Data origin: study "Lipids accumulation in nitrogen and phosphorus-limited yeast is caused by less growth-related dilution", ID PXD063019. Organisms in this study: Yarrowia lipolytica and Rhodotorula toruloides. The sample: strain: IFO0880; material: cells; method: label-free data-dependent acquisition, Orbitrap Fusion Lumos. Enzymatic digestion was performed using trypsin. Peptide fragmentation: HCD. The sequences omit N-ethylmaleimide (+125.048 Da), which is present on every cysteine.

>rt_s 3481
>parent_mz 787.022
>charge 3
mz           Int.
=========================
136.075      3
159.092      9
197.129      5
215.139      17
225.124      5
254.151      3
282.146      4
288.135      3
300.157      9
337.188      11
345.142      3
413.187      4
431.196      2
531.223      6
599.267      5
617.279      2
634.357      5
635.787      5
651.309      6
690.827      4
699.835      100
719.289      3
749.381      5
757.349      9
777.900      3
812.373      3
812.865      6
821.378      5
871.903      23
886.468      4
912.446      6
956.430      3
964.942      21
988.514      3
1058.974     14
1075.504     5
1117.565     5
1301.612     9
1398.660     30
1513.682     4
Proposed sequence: EIGMWTQDPPEYYDTTERK (secure)
Molecular formula: C104H151N25O36S
Monoisotopic mass: 2358.0474 Da
Intensity explained: 89%
Bond coverage: 12 of 18
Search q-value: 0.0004
Measured neutral mass: 2358.044 Da
Labelled peaks: 136.075 -> imm Y; 159.092 -> imm W; 215.139 -> a2; 225.124 -> b2-H2O; 282.146 -> b3-H2O; 288.135 -> internal WT; 300.157 -> b3; 345.142 -> internal TQD; 413.187 -> b4-H2O; 431.196 -> b4; 531.223 -> internal WTQD; 599.267 -> b5-H2O; 617.279 -> b5; 634.357 -> y5; 651.309 -> y10^2; 690.827 -> y11-H2O^2; 699.835 -> y11^2; 749.381 -> y6; 757.349 -> y12^2; 812.373 -> y13-H2O^2; 812.865 -> y13-NH3^2; 821.378 -> y13^2; 871.903 -> y14^2; 912.446 -> y7; 956.430 -> y15-NH3^2; 964.942 -> y15^2; 1058.974 -> y17^2; 1075.504 -> y8; 1301.612 -> y10; 1398.660 -> y11; 1513.682 -> y12